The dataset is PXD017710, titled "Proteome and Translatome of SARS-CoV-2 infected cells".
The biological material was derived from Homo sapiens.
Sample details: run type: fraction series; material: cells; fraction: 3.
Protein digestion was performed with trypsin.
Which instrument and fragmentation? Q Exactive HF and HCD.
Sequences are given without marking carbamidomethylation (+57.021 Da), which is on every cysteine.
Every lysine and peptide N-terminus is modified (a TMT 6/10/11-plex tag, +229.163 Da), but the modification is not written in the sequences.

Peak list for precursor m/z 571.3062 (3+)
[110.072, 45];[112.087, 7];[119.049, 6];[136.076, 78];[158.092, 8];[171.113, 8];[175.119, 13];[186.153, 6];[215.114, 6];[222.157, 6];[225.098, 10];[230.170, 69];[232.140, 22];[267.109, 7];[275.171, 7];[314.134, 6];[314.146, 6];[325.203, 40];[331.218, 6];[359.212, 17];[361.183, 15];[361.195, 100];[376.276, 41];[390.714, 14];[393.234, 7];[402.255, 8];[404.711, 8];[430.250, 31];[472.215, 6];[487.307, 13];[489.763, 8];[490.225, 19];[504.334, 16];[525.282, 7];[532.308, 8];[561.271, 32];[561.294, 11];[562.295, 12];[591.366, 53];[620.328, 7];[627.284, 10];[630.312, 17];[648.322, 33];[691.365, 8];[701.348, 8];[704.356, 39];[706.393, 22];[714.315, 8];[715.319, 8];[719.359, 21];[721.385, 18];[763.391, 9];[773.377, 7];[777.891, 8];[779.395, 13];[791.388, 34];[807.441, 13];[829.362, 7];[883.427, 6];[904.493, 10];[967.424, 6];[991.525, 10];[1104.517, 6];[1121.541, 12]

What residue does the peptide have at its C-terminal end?
It is lysine (K).

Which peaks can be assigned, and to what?
112.09  R-NH3 immonium
136.08  Y immonium
230.17  cleaved tag
275.17  b2++
314.13  internal PTD
361.20  b4++
376.28  y1+
393.23  b1+
404.71  b5++
487.31  y2-NH3+
504.33  y2+
532.31  b2-NH3+
561.27  b8++
591.37  y3+
704.36  b4-NH3+
706.39  y4+
721.39  b4+
791.39  b5-NH3+
807.44  y5+
904.49  y6+
991.53  y7+
1104.52  b8-NH3+
1121.54  b8+

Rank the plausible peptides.
YRGDSPTDSQK
Certainty: confident
Other contenders: none in contention

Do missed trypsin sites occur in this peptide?
1, after R2.

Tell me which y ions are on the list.
y1, y2, y3, y4, y5, y6 and y7.

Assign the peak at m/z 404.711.
Identity of m/z 404.711: b5++ - the first 5 residues (YRGDS), charge 2+.